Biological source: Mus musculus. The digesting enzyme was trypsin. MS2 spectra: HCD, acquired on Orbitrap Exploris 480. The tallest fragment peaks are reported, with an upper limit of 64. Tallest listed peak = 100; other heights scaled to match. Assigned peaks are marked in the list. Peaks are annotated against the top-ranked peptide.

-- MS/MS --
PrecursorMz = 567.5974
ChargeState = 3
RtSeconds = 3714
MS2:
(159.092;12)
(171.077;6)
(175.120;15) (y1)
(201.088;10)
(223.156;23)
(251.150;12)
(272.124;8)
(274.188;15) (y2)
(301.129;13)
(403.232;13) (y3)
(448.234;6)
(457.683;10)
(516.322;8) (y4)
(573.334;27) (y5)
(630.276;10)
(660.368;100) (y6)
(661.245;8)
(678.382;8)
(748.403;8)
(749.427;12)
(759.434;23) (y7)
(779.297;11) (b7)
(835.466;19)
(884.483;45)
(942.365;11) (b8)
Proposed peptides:
1. TDKDM(ox)DGYVSGLEVR | confident
Chemical formula: C70H113N19O28S | Calculated mass: 1699.7723 Da | Precursor mass error: -1.1 ppm | Intensity explained: 51% | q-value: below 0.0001